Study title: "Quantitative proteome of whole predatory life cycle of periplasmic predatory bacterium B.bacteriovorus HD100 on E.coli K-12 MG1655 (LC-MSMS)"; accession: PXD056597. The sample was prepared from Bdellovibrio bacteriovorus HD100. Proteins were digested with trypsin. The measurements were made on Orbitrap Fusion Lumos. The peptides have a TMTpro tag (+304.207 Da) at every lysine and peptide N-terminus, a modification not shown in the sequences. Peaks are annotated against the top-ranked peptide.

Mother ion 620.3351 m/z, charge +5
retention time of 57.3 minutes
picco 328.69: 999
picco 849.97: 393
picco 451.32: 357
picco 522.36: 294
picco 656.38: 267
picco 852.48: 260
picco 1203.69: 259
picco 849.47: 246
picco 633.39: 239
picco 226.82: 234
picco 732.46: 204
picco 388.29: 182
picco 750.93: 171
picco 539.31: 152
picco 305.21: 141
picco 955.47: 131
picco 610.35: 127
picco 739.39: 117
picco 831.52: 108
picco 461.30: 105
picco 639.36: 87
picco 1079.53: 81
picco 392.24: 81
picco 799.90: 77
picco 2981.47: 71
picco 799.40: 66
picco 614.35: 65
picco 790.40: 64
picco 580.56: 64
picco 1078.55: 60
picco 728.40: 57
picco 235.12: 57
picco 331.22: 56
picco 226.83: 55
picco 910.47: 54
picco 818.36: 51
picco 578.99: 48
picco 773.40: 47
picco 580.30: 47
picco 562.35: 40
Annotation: [(451.32, "y1"), (522.36, "y2"), (633.39, "y3-H2O"), (750.93, "b8++"), (539.31, "b2"), (305.21, "tag ion"), (955.47, "b6"), (610.35, "b3"), (739.39, "b4"), (392.24, "b1"), (799.90, "y11++ isotope"), (799.40, "y11++"), (790.40, "y11-H2O++"), (578.99, "b10+++"), (773.40, "b15+++")]
Possible identities:
- SFAESEIKPHVTHMDEEAK (prob. 0.99)
Mods: only the fixed ones; Monoisotopic mass: 3096.6372 Da; Precursor mass error: +0.6 ppm; Bonds covered: 10 of 18; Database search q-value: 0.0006; Protein's organism: Bdellovibrio bacteriovorus
Probably co-isolated: VGTAVVTGVDPVERR [z=3] - y2 331.22, b2 461.30, b3 562.35, y5 656.38, b5 732.46, b6 831.52, b10 1203.69